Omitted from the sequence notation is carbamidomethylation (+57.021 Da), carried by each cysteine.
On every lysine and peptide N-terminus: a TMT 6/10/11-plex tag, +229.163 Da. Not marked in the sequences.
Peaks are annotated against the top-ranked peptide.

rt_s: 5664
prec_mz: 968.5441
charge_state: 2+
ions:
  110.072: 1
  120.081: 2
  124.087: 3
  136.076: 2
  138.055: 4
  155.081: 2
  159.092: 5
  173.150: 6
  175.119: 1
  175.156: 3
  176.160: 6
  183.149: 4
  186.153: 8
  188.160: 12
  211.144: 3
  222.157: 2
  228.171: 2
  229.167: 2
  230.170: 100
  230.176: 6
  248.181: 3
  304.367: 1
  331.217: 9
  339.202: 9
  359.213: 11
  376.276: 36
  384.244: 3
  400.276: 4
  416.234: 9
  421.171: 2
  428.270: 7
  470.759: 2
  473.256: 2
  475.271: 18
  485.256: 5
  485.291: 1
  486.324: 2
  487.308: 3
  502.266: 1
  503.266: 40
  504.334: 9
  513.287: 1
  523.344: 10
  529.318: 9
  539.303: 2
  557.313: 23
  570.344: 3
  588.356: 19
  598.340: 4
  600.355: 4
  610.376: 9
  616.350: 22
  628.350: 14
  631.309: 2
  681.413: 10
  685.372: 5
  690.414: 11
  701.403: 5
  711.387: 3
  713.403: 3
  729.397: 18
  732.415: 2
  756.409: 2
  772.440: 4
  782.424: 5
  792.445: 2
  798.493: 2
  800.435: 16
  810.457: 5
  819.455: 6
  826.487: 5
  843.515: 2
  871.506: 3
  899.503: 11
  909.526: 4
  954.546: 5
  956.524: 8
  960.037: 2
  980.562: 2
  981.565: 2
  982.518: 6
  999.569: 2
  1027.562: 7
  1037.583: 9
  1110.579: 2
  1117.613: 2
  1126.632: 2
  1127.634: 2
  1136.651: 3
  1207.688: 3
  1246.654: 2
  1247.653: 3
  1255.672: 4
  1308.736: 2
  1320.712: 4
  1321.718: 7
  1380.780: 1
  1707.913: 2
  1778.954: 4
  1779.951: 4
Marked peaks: immonium F (120.081), tag ion (230.170), y1 (376.276), a2 (400.276), b2 (428.270), y2 (523.344), a3 (529.318), b3-18 (539.303), b3 (557.313), a4 (600.355), y3 (610.376), b4 (628.350), y4 (681.413), a5 (701.403), b5-18 (711.387), b5 (729.397), a6 (772.440), b6-18 (782.424), y5-18 (792.445), b6 (800.435), y5 (810.457), a7 (871.506), b7 (899.503), y6 (909.526), b8 (956.524), precursor-17^2 (960.037), y7 (980.562), y7 iso1 (981.565), a9 (999.569), b9 (1027.562), y8 (1037.583), b10 (1126.632), b10 iso1 (1127.634), y9 (1136.651), y10 (1207.688), b11 (1255.672), y11 (1308.736)
What it could be: {"PTEATAVGAVEASFK": 0.99}
PTMs: only the fixed ones; Theoretical neutral mass: 1935.0719 Da; Explained intensity: 52%; Organism: Homo sapiens; Neutral mass: 1935.074 Da

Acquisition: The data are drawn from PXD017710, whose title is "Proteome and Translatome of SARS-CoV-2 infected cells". Species of origin: Homo sapiens. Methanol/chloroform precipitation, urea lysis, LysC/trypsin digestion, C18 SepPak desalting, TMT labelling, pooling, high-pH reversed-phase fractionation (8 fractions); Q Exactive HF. Recorded for this sample: run type: fraction series; material: cells; fraction: 4. Proteins were cut into peptides with trypsin. The mass spectrometer used was Q Exactive HF, with HCD as the fragmentation method.